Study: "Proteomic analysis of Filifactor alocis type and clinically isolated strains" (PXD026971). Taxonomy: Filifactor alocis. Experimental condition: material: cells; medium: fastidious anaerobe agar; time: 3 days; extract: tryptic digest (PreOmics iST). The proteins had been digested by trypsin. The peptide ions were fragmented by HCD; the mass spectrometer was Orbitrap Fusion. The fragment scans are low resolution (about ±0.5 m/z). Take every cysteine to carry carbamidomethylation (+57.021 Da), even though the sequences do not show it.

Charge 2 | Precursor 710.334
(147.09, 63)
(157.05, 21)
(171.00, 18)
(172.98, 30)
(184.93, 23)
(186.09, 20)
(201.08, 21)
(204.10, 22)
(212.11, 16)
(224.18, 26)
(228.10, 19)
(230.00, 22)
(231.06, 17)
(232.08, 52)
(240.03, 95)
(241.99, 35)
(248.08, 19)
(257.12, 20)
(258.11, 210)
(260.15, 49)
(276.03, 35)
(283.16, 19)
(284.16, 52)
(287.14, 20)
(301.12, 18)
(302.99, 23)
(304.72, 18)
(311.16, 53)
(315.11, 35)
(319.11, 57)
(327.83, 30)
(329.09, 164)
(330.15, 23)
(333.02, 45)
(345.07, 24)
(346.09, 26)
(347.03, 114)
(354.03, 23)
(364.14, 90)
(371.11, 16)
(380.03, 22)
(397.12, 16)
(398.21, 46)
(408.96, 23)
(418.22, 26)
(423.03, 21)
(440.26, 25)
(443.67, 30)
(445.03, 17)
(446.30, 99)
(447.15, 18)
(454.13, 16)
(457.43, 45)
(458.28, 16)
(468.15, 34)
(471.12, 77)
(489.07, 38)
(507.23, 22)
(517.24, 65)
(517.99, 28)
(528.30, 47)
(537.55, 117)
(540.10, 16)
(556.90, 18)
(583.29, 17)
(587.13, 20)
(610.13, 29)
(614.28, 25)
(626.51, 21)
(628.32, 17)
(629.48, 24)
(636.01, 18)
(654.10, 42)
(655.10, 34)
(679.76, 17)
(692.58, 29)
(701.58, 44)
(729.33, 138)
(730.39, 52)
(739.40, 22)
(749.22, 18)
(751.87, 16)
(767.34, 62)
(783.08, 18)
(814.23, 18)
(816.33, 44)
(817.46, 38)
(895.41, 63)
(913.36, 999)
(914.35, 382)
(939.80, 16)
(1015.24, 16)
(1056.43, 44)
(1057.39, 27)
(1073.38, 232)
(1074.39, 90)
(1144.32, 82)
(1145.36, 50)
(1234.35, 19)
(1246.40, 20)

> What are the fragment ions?
y2 +LK (260.15), y3 +W (446.30), y4 +A (517.24), y6 +PD (729.33), y7 +S (816.33), y8 +P (913.36), y9 +C (1073.38), y9^2 (537.55), y10 +A (1144.32), b3 +SST (276.03), b4 +A (347.03), b5 +C (507.23), y8-H2O (895.41), y9-NH3 (1056.43), b2-H2O (157.05), b3-H2O (258.11), b4-H2O (329.09), b5-H2O (489.07), a4 (319.11), y3 iso1 (447.15), y6 iso1 (730.39), y8 iso1 (914.35), y9-NH3 iso1 (1057.39), y9 iso1 (1074.39), y10 iso1 (1145.36)

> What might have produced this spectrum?
SSTACPSPDAWLK
P(correct): 0.99